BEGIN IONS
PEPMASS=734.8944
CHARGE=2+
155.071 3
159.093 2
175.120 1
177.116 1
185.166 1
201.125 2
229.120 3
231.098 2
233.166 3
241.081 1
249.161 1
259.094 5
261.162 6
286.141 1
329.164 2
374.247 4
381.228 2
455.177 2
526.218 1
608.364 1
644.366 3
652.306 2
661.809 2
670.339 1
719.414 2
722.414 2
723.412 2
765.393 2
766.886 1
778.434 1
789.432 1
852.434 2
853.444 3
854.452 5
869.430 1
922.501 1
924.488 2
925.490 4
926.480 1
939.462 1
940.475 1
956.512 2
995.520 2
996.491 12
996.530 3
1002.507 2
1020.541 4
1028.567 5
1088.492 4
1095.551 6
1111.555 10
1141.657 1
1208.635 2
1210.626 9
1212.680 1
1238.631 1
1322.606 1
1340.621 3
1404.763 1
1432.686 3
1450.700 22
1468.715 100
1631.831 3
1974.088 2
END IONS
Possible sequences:
* LFLVGSSLN(+0.98)GFGTR	more likely than not
Neutral mass: 1467.774 Da
Labelled peaks:
y1	175.120
a2	233.166
b2	261.162
b3	374.247
y6	652.306
y7	765.393
y8	852.434
y9	939.462
y10	996.491
y11	1095.551
y12	1208.635

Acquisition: The sample material stems from Homo sapiens. The digest was prepared with trypsin. For these measurements the instrument was Orbitrap Exploris 480. The peak lists were processed by MaxQuant, which moves fragments of known charge to their 1+ m/z.